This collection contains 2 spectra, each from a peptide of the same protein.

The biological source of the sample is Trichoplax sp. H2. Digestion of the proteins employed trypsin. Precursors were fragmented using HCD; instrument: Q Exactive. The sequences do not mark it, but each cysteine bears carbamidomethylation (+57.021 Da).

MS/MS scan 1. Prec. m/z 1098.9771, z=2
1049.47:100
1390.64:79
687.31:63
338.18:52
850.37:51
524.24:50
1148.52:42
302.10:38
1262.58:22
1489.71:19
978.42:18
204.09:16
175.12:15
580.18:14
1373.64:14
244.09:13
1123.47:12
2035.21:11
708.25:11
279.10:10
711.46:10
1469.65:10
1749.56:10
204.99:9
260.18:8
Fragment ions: 175.12 [y_1], 338.18 [y_2], 524.24 [y_4], 687.31 [y_5], 850.37 [y_6], 978.42 [y_7], 1049.47 [y_8], 1148.52 [y_9], 1262.58 [y_10], 1390.64 [y_11], 1489.71 [y_12], 302.10 [b_3], 580.18 [b_5], 708.25 [b_6], 244.09 [internal DQ], 279.10 [internal DY]
Call: ADDYDQVQNVAQYYGEYR
Probability: 99%

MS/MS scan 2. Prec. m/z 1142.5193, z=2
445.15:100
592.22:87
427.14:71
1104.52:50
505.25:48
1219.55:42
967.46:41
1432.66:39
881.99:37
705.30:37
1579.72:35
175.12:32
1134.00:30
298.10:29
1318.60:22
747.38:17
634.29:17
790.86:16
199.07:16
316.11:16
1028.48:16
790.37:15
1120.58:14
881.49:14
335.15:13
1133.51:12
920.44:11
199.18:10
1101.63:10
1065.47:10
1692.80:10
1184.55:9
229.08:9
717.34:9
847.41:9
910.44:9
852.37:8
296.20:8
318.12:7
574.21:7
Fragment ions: 175.12 [y_1], 335.15 [y_2], 505.25 [y_4], 634.29 [y_5], 747.38 [y_6], 910.44 [y_7], 967.46 [y_8], 1104.52 [y_9], 1219.55 [y_10], 1318.60 [y_11], 1432.66 [y_12], 1579.72 [y_13], 790.37 [y_13 2+], 1692.80 [y_14], 920.44 [y_15 2+], 1028.48 [y_17 2+], 229.08 [b_2], 316.11 [b_3], 445.15 [b_4], 592.22 [b_5], 705.30 [b_6], 852.37 [b_7], 1065.47 [b_9], 318.12 [y_2-NH3], 298.10 [b_3-H2O], 427.14 [b_4-H2O], 574.21 [b_5-H2O], 1133.51 [parent-H2O 2+], 1134.00 [parent-NH3 2+], 790.86 [y_13 2+ iso1]
Call: [+42.0106]-ADSEFLFNVDHGYLEGLCR
Probability: 99%

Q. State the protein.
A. V-type proton ATPase subunit (TRIADDRAFT_37067, B3RJ29, Trichoplax adhaerens).

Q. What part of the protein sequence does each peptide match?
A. ADSEFLFNVDHGYLEGLCR (2-20), ADDYDQVQNVAQYYGEYR (257-274).

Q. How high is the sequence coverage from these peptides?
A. The coverage comes to 37 of 350 residues, or 11%.